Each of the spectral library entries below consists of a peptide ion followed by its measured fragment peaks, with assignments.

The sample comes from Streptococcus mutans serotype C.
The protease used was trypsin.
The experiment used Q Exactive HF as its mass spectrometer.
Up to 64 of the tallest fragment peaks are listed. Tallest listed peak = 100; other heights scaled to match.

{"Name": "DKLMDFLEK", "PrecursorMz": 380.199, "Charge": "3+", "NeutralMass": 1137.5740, "mzs": [84.081, 86.097, 88.040, 104.053, 112.872, 120.081, 129.102, 130.087, 136.076, 147.113, 216.356, 235.108, 244.129, 258.145, 276.156, 339.202, 357.214, 389.238, 603.278], "intensities": [44, 54, 21, 12, 6, 100, 47, 21, 36, 41, 48, 6, 11, 27, 19, 21, 11, 17, 8], "annotation": ["Imm-K-NH3", "Imm-L/I", "a1", "Imm-M", "", "Imm-F", "y1-H2O", "y1-NH3", "", "y1", "", "", "b2", "y2-H2O", "y2", "b3-H2O", "b3", "y3", "b5"]}
Estimated probability: 99%

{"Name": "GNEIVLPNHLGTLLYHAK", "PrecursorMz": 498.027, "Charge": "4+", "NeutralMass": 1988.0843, "mzs": [147.113, 155.045, 172.071, 173.128, 174.055, 175.119, 185.164, 186.124, 201.124, 213.159, 215.139, 215.874, 218.151, 226.079, 243.131, 284.087, 301.119, 303.695, 349.164, 351.165, 355.207, 369.177, 413.207, 466.250, 518.272, 576.832, 607.309, 631.354, 673.859, 682.368, 682.881, 734.375, 766.434, 902.507, 903.494, 1015.588], "intensities": [18, 33, 53, 30, 9, 42, 63, 32, 14, 17, 9, 100, 14, 9, 9, 12, 16, 31, 12, 15, 18, 42, 11, 11, 14, 10, 11, 14, 13, 34, 15, 12, 10, 44, 30, 12], "annotation": ["y1", "b2-NH3", "b2", "", "", "", "", "", "y2-NH3", "", "", "", "y2", "", "", "b3-NH3", "b3", "", "PNH internal", "", "y3", "", "", "", "y4", "y10++", "", "y5", "y12-NH3++", "y12++", "", "", "", "y8", "", "y9"]}
Estimated probability: 99%